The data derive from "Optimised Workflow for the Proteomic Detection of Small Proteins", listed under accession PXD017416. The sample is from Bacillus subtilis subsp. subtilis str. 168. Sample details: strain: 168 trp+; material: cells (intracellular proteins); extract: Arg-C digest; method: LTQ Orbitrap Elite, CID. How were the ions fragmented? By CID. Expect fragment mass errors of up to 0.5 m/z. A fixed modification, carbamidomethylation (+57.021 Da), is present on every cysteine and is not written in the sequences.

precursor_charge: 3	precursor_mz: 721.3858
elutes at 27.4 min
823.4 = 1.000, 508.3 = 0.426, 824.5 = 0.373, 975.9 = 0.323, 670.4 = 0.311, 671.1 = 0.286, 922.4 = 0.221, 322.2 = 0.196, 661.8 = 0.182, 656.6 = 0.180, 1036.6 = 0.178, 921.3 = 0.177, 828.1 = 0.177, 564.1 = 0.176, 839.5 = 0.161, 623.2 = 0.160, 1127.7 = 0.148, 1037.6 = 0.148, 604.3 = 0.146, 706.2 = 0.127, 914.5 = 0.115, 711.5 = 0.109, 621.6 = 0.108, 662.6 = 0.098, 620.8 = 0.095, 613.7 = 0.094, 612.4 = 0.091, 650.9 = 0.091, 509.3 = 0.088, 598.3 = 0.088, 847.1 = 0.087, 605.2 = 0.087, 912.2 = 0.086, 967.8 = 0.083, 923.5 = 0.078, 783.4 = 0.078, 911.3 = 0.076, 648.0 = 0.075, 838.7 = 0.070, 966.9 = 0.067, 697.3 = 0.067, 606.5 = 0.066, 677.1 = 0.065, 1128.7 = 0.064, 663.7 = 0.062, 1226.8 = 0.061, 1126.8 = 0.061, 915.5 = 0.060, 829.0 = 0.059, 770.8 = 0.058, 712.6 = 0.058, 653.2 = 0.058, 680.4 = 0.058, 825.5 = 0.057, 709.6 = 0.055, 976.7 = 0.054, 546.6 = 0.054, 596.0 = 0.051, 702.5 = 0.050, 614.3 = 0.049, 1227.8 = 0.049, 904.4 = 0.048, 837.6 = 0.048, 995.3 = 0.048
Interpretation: IVEKQKETGLNVVTDGEFR (confidence 0.99)
PTMs: none; Calculated monoisotopic mass: 2161.1379 Da; Backbone bonds with an ion: 11 of 18; Residues the ladder does not order: I1-V2, K6-T8, G9-L10, V13-T14, G16-E17, F18-R19
Peak identities:
823.4,y7
508.3,y4
824.5,y7 iso1
975.9,y17^2+
670.4,b12^2+
922.4,y8
322.2,y2
1036.6,y9
921.3,b17^2+
828.1,b15^2+
564.1,b10^2+
623.2,y5
1037.6,y9 iso1
604.3,y11^2+
706.2,y6-H2O
620.8,b11^2+
650.9,y17^3+
509.3,y4 iso1
598.3,b5
847.1,y15^2+
912.2,b17-H2O^2+
923.5,y8 iso1
911.3,y16^2+
1126.8,b10
904.4,y8-H2O